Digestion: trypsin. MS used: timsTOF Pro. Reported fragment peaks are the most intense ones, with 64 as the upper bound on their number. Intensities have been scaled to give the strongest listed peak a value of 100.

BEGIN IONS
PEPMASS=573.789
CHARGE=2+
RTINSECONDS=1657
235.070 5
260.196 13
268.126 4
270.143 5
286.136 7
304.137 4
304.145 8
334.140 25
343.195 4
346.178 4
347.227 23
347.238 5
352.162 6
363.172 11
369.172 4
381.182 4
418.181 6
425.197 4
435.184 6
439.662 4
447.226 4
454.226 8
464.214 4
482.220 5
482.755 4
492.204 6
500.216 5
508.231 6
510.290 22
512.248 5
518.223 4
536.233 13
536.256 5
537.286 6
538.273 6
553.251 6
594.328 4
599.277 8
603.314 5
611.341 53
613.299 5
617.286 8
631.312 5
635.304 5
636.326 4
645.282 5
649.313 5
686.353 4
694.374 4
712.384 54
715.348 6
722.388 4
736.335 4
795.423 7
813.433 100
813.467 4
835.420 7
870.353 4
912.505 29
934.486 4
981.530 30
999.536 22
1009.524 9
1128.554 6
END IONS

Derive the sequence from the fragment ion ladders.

Neutral mass 1145.563 Da (precursor m/z 573.789, 2+).

The y ions, taken from the C-terminus, build up from water plus a proton (19.018):
y2 260.196: +241.178 = a mass that would fit K + L/I
y3 347.227: +87.031 = S
y4 510.290: +163.063 = Y
y5 611.341: +101.051 = T
y6 712.384: +101.043 = T
y7 813.433: +101.049 = T
y8 912.505: +99.072 = V
y9 999.536: +87.031 = S
From the last y ion up to MH+: 147.03 = M(+15.99)

Start at 1.007 (a proton) and follow the b series from the N-terminus:
b(n) 334.140: +333.133 = a mass that would fit F + W, or M(+15.99) + W
b(n) 435.184: +101.044 = T
b(n) 536.233: +101.049 = T

Reading, N- to C-terminus: M(+15.99)SVTTTYS[241.178 Da] (unresolved stretches are given as masses).

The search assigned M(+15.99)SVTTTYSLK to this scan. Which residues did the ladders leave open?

LK accounts for the 241.178 gap (calc. 241.179).
Total: 1145.564 Da calculated, 1145.563 Da from the precursor.

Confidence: very strong
Matched peaks: 260.196: y2, 270.143: b3-CH4SO, 334.140: b3, 347.227: y3, 435.184: b4, 510.290: y4, 518.223: b5-H2O, 536.233: b5, 611.341: y5, 694.374: y6-H2O, 712.384: y6, 795.423: y7-H2O, 813.433: y7, 912.505: y8, 981.530: y9-H2O, 999.536: y9